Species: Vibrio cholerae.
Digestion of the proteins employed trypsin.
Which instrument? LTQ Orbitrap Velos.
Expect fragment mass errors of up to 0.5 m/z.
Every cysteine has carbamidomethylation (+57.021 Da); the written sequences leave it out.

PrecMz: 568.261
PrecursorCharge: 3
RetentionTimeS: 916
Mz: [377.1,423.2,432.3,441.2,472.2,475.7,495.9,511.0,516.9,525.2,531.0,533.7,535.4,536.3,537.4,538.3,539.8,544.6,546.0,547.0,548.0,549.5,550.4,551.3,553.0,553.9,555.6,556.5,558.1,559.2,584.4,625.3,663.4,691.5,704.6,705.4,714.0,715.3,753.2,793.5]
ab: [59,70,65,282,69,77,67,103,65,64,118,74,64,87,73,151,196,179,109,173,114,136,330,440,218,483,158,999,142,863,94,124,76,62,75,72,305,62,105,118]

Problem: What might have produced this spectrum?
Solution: YLTSATNAQQSSM(ox)ER [almost certain, 99%]

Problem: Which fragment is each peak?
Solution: 714.0 (y13 2+) | 441.2 (y7 2+) | 539.8 (b10 2+) | 538.3 (y4) | 625.3 (y5) | 531.0 (b10-H2O 2+) | 753.2 (y6) | 584.4 (y10 2+) | 536.3 (b5) | 475.7 (b9 2+) | 663.4 (y12 2+) | 533.7 (y9 2+)